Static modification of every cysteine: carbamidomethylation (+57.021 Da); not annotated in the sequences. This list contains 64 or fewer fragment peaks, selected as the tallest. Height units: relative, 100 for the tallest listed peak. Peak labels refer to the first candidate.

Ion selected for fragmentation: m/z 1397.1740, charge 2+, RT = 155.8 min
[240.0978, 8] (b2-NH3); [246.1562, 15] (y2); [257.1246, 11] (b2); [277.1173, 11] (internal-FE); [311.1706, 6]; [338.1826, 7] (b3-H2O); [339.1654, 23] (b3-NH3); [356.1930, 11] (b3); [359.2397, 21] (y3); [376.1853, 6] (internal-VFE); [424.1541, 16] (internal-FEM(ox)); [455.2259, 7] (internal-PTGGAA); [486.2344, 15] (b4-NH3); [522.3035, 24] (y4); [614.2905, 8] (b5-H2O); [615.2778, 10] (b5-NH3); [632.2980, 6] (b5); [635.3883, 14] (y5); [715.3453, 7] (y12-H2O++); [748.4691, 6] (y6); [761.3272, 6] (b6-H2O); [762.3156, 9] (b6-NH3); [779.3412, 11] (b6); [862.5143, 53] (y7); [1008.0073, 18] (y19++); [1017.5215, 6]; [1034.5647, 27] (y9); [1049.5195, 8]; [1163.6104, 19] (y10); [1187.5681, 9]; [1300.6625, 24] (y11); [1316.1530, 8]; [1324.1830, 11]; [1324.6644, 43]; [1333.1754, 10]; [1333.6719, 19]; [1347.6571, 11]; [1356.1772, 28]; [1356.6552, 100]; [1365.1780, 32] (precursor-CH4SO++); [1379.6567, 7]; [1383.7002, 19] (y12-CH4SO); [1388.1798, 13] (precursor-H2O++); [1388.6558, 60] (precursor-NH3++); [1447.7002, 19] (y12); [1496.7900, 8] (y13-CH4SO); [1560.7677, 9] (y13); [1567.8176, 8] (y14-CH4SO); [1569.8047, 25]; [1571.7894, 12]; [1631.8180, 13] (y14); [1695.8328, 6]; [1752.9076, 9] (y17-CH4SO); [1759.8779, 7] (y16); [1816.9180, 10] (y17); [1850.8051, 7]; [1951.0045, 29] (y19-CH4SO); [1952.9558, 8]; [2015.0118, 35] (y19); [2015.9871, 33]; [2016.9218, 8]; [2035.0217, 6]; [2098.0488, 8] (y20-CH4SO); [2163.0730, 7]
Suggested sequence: QQVFEM(ox)PTGGAAIM(ox)HEGDNLLYLAR
Confidence: near certain
Also possible: n/a
Mods: oxidation on M6 and oxidation on M14
Error: +2.6 ppm
Share of listed intensity explained: 64%
Backbone bonds with an ion: 18 of 24
Measured neutral mass: 2792.333 Da
Order not shown by the fragments: F4-E5, P7-T8, G10-A11, G17-D18, A24-R25

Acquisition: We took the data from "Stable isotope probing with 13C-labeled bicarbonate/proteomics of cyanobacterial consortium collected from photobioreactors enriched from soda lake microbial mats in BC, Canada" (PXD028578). The sample was taken from Phormidium sp. OSCR. Cell pellets lysed in SDT buffer with bead beating and heating; FASP tryptic digestion; nanoLC on 50 cm PepMap C18 column, 260 min gradient, Q Exactive Plus Orbitrap; 13C/12C of peptides by Calis-p. Recorded for this sample: material: cell pellet; treatment: 13C-bicarbonate (2% 13C); setting: stirred photobioreactor, 16:8 h light:dark. Protease used: trypsin. Tandem mass spectra were obtained by HCD.